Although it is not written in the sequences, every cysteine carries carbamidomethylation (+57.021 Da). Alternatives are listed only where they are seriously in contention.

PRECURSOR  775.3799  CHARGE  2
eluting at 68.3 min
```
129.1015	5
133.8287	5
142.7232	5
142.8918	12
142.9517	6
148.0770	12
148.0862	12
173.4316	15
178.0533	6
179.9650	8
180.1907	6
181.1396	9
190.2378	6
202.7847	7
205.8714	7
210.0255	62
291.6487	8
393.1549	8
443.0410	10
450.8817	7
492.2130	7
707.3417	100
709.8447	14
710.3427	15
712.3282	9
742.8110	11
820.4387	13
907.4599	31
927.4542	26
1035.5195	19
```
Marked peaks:
  181.14 y1
  707.34 y6
  907.46 y8
  1035.52 y9
  712.33 b7-H2O
Top hit: LGDTQQSIPGNEER(+6)
Confidence: fairly high
Modifications: a heavy SILAC label on R14
Error: -1.5 ppm
Backbone bonds with an ion: 4 of 13
Source protein: E3 ubiquitin-protein ligase TRIM21 (TRIM21, P19474)
Protein positions: 311-324
Stretches of unproven order: L1-Q5, S7-I8, P9-E13

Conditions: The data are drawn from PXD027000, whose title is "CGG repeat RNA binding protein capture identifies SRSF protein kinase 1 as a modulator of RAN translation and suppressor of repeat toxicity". The sample originates from Homo sapiens. The study captures proteins bound to CGG repeat RNA inside cells to find regulators of repeat-associated non-AUG (RAN) translation in FXTAS. HEK293T cells were SILAC-labelled, with light cells expressing a PP7-tagged AUG-nLuc control RNA, medium cells a CGG100 repeat RNA and heavy cells a GGGGCC70 repeat RNA. Tagged RNAs were pulled down via FLAG-tagged PP7 coat protein under basal conditions or after thapsigargin-induced stress, in two independent experiments. enzyme=trypsin. Instrument: Orbitrap Fusion; fragmentation: HCD.